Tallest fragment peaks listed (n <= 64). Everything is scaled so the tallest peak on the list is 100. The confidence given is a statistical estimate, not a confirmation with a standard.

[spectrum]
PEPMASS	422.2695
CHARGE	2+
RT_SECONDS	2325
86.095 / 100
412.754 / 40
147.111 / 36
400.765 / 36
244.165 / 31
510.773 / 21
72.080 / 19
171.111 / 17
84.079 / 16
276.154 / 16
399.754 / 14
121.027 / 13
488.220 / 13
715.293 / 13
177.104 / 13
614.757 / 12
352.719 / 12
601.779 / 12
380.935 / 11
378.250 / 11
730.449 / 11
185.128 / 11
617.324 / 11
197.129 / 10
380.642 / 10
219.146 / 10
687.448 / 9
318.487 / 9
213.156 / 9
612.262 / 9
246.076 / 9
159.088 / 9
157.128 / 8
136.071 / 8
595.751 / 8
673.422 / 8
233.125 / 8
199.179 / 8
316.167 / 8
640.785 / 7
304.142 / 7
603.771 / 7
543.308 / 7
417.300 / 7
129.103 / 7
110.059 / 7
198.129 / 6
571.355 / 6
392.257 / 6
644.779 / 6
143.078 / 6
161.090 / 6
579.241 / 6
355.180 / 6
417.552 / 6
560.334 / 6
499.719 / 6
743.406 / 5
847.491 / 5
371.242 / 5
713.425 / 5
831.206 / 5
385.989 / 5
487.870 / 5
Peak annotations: 147.111 is y1; 276.154 is y2; 560.334 is y4; 673.422 is y5; 730.449 is y6; 171.111 is b2; 129.103 is y1-H2O; 543.308 is y4-NH3; 713.425 is y6-NH3; 219.146 is b4-H2O^2; 84.079 is imm. K-NH3; 86.095 is imm. L/I
First choice: LGIK(+43.01)IEK, 0.45; alternatively IGLK(+43.01)LEK, 0.45

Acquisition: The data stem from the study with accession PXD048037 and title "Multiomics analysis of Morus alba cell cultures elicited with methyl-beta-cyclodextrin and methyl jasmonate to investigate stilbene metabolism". The sample was prepared from Morus alba. Recorded for this sample: material: suspension culture cells; extract: total protein, phenol extraction, tryptic digest. Proteolytic enzyme: trypsin. The instrument was 6550 iFunnel Q-TOF LC/MS, and the fragmentation method was CID.